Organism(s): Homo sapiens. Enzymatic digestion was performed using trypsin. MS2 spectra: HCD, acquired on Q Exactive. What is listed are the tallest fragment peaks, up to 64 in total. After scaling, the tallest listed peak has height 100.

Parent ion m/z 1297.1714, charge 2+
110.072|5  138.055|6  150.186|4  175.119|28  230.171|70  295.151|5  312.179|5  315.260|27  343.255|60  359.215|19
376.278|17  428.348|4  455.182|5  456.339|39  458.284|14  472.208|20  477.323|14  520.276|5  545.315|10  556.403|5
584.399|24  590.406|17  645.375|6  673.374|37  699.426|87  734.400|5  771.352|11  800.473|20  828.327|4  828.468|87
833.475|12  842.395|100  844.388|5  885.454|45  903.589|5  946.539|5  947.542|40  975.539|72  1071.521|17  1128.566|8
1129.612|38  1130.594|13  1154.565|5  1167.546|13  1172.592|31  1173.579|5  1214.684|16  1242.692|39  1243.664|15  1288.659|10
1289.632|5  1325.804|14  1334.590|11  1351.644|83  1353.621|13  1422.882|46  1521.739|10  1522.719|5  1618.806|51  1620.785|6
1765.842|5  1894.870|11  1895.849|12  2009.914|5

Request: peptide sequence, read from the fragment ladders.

The precursor ion at m/z 1297.1714 carries charge 2+, so its neutral mass is 2592.328 Da.

y ladder as read from the C-terminus, with water plus a proton (19.018) as the base:
y1 175.119: +156.101 = R
y2 312.179: +137.060 = H
y3 472.208: +160.029 = C(+57.02)
y(n) 771.352: +299.144 = tentatively L/I + W, order unknown
y(n) 842.395: +71.043 = A
y(n) 1351.644: +509.249 = a gap of unknown composition
y(n) 1521.739: +170.095 = tentatively A + V, or G + L/I, order unknown
y(n) 1618.806: +97.067 = P
Last y -> MH+ (whole peptide): 974.53 = a gap of unknown composition

Reading the b ions from the N-terminus, with a proton (1.007) as the start:
b1 343.255: +342.248 = L/I with the terminal +229.16
b2 456.339: +113.084 = L/I
b3 584.399: +128.060 = Q
b4 699.426: +115.027 = D
b5 828.468: +129.042 = E
b6 975.539: +147.071 = F
b8 1129.612: +154.073 = tentatively G + P, order unknown
b9 1242.692: +113.080 = L/I

Between the cleavages of b 1129.612 and y 1521.739, by the precursor mass: 57.01 = G

Reading, N- to C-terminus: (+229.16)-LLQDEFPGL[gap 509.249]A[gap 299.144]C(+57.02)HR (unresolved stretches are given as masses). L = Leu or Ile.

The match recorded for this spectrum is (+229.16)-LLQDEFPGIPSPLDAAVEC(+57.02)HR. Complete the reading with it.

509.249: PSPLD, 509.249 by calculation
299.144: AVE, 299.148 by calculation
Peptide mass: 2592.321 Da (calculated).

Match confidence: secure, 99%
Assignments: 175.12 [y1]; 312.18 [y2]; 472.21 [y3]; 771.35 [y6]; 842.40 [y7]; 1351.64 [y12]; 1521.74 [y14]; 1618.81 [y15]; 343.26 [b1]; 456.34 [b2]; 584.40 [b3]; 699.43 [b4]; 828.47 [b5]; 975.54 [b6]; 1129.61 [b8]; 1242.69 [b9]; 295.15 [y2-NH3]; 455.18 [y3-NH3]; 315.26 [a1]; 428.35 [a2]; 556.40 [a3]; 800.47 [a5]; 947.54 [a6]; 1288.66 [parent-NH3++]; 110.07 [imm. H]; 230.17 [whole tag]